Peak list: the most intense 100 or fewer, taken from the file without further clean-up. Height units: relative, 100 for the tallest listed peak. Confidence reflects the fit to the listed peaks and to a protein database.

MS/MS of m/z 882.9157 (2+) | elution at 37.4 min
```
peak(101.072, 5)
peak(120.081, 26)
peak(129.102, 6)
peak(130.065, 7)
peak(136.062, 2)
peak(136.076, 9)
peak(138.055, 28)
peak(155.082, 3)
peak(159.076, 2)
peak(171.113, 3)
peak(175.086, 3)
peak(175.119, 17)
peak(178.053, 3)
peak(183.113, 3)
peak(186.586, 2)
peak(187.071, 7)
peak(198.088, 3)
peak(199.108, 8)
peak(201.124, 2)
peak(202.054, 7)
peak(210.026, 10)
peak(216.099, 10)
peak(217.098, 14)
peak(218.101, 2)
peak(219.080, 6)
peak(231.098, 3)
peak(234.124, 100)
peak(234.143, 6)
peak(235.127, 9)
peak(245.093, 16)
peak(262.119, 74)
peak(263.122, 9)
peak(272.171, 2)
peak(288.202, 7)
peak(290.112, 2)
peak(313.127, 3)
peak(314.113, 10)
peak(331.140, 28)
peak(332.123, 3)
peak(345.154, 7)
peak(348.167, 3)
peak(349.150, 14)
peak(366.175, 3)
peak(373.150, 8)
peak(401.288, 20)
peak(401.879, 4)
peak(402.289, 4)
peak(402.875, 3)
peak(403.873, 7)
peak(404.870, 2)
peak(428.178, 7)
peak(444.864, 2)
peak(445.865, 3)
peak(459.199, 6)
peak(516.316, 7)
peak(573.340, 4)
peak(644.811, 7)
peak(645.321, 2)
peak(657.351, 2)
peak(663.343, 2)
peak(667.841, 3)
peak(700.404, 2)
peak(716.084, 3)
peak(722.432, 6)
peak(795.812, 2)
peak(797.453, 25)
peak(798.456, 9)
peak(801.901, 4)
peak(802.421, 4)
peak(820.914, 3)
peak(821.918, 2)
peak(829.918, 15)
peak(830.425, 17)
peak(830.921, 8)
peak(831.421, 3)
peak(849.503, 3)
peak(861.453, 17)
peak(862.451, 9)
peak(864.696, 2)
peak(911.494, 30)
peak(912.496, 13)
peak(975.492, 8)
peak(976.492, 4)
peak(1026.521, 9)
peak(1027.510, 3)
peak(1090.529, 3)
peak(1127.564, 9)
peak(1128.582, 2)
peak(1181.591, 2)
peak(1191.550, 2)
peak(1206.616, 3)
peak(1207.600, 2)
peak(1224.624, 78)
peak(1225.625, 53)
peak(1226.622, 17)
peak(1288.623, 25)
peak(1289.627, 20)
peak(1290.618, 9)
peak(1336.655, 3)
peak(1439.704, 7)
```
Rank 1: NFSQPTDNPTM[+15.9949]DLLR
Certainty: confident, 99%
Mods: oxidation on M11
Elemental formula: C74H117N21O27S
Precursor mass error: +1.1 ppm
Bond coverage: 12 of 14
Order taken from the database: N1-F2, P9-T10
Marked peaks: 175.119 is y1; 288.202 is y2; 401.288 is y3; 516.316 is y4; 663.343 is y5; 861.453 is y7; 975.492 is y8; 1090.529 is y9; 1191.550 is y10; 1288.623 is y11; 644.811 is y11^2; 262.119 is b2; 349.150 is b3; 700.404 is y6-CH4SO; 797.453 is y7-CH4SO; 911.494 is y8-CH4SO; 1026.521 is y9-CH4SO; 1127.564 is y10-CH4SO; 1224.624 is y11-CH4SO; 1439.704 is y13-CH4SO; 245.093 is b2-NH3; 331.140 is b3-H2O; 332.123 is b3-NH3; 459.199 is b4-H2O; 234.124 is a2; 171.113 is PT-CO internal; 198.088 is SQ-H2O internal; 199.108 is PT internal; 216.099 is SQ internal; 428.178 is PTDN internal; 101.072 is imm(Q); 120.081 is imm(F); 235.127 is a2+i; 263.122 is b2+i; 402.289 is y3+i; 798.456 is y7-CH4SO+i; 862.451 is y7+i; 912.496 is y8-CH4SO+i; 976.492 is y8+i; 1225.625 is y11-CH4SO+i; 1226.622 is y11-CH4SO+2i; 1289.627 is y11+i

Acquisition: Organism: Homo sapiens. Recorded for this sample: material: ejaculated spermatozoa. Peptides were produced with trypsin as the protease. The spectra were recorded with HCD fragmentation.